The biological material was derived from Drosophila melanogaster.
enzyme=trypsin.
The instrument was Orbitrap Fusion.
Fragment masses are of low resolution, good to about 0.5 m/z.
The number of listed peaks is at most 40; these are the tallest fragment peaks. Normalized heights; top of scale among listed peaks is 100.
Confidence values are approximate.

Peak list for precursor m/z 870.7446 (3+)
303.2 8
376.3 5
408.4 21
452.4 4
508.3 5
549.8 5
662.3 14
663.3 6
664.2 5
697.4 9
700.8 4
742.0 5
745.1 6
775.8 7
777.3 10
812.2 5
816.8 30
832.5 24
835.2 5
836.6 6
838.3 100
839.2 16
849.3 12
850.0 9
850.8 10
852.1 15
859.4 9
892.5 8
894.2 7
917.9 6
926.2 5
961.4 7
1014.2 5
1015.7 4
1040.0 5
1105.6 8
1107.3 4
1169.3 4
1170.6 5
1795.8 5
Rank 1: [TMT6plex]-K[TMT6plex]LDSLM[Oxidation]FNQS[Phospho]DDETEQR
How sure: strong, 95%
PTMs: a TMT 6/10/11-plex tag on the N-terminus, a TMT 6/10/11-plex tag on K1, oxidation on M6 and phosphorylation on S10; Chemical formula: C100[13C]8H175N26[15N]2O42PS; Explained intensity: 53%; Protein: TIM2 protein (timeout, Q9NAX2); Position in protein: 1162-1178; Organism: Drosophila melanogaster; Neutral mass: 2609.212 Da; Order taken from the database: K1-D3, S4-L5, M6-S10, E13-E15, Q16-R17
What each peak is: 303.2 y2 | 662.3 y5 | 777.3 y6 | 892.5 y7 | 1795.8 y14 | 408.4 b3^2 | 1015.7 b5 | 508.3 b5^2 | 917.9 b11^2 | 961.4 y8-H3PO4 | 849.3 y14-H3PO4^2 | 850.8 b10-H2O^2 | 926.2 b12-H3PO4^2 | 1105.6 b15-H3PO4^2 | 838.3 parent-H3PO4^3 | 663.3 y5 isotope